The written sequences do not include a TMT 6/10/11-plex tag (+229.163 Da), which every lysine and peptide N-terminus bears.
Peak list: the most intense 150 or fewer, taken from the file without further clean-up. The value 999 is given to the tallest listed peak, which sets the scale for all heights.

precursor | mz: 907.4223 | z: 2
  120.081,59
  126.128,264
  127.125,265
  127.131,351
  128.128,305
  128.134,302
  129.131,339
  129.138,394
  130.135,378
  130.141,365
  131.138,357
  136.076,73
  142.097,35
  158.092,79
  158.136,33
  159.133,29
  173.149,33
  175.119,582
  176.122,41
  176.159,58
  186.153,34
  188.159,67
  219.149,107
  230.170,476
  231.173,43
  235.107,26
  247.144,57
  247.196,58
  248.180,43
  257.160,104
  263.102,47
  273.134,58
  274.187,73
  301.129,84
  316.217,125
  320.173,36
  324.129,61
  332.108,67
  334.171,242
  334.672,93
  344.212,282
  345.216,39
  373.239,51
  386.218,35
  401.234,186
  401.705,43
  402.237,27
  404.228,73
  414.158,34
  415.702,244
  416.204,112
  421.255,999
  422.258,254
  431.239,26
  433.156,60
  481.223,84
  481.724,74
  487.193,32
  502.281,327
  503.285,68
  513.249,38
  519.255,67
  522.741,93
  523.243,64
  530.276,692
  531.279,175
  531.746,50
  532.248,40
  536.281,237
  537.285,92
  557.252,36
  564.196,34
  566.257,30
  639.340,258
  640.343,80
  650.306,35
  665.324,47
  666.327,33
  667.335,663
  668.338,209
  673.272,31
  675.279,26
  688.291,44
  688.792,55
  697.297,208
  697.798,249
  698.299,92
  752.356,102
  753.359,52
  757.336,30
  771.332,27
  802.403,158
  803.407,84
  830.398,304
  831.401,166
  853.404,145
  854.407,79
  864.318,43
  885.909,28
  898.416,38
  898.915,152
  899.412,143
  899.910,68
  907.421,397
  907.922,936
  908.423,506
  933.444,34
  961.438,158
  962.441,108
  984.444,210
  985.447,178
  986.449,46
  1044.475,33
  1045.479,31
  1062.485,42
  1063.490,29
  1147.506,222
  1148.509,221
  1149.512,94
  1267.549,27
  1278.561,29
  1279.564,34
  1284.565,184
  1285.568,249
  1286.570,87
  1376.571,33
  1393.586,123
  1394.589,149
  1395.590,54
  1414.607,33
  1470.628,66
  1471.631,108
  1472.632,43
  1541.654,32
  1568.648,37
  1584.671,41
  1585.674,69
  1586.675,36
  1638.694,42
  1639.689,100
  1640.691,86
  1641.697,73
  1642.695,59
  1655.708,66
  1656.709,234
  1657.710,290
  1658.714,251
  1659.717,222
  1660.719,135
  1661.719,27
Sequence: NGEHYMTSEDFVR
Probability correct: 0.99
PTMs: only the fixed ones
Calculated monoisotopic mass: 1812.8304 Da
Error: -0.2 ppm
Backbone bonds with an ion: 12 of 12
Residues the ladder does not order: none
Ions assigned:
175.119  y1
274.187  y2
421.255  y3
536.281  y4
665.324  y5
752.356  y6
853.404  y7
984.444  y8
1147.506  y9
1284.565  y10
1470.628  y12
344.212  b1
401.234  b2
530.276  b3
667.335  b4
830.398  b5
961.438  b6
481.223  b6(2+)
1062.485  b7
531.746  b7(2+)
1278.561  b9
1393.586  b10
697.297  b10(2+)
158.092  y1-NH3
257.160  y2-NH3
404.228  y3-NH3
519.255  y4-NH3
1267.549  y10-NH3
513.249  b3-NH3
650.306  b4-NH3
1044.475  b7-H2O
522.741  b7-H2O(2+)
566.257  b8-H2O(2+)
1376.571  b10-NH3
688.291  b10-H2O(2+)
316.217  a1
373.239  a2
502.281  a3
639.340  a4
802.403  a5
933.444  a6
898.416  p-H2O(2+)
898.915  p-NH3(2+)
907.421  p(2+)
219.149  internal FV-CO
235.107  internal DF-CO
247.144  internal FV
263.102  internal DF
273.134  internal HY-CO
301.129  internal HY
324.129  internal GEH
332.108  internal SED
433.156  internal TSED
487.193  internal GEHY
120.081  immonium F
136.076  immonium Y
230.170  whole tag
126.128  tag reporter
127.125  tag reporter
127.131  tag reporter
128.128  tag reporter
128.134  tag reporter
129.131  tag reporter
129.138  tag reporter
130.135  tag reporter
130.141  tag reporter
131.138  tag reporter
176.122  y1 iso1
231.173  whole tag iso1
345.216  b1 iso1
402.237  b2 iso1
422.258  y3 iso1
481.724  b6(2+) iso1
503.285  a3 iso1
523.243  b7-H2O(2+) iso1
531.279  b3 iso1
532.248  b7(2+) iso1
537.285  y4 iso1
640.343  a4 iso1
666.327  y5 iso1
668.338  b4 iso1
688.792  b10-H2O(2+) iso1
697.798  b10(2+) iso1
698.299  b10(2+) iso2
753.359  y6 iso1
803.407  a5 iso1
831.401  b5 iso1
854.407  y7 iso1
899.412  p-NH3(2+) iso1
899.910  p-NH3(2+) iso2
962.441  b6 iso1
985.447  y8 iso1
986.449  y8 iso2
1045.479  b7-H2O iso1
1063.490  b7 iso1
1148.509  y9 iso1
1149.512  y9 iso2
1279.564  b9 iso1
1285.568  y10 iso1
1286.570  y10 iso2
1394.589  b10 iso1
1395.590  b10 iso2
1471.631  y12 iso1
1472.632  y12 iso2

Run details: The sample originates from Drosophila melanogaster. Sample details: run type: fraction series; strain: w1118; material: thorax (skeletal muscle), male; mixed conditions: age 1 week and 8 weeks; fraction: 2. Digested with trypsin. Mass spectrometer Orbitrap Fusion, fragmentation HCD.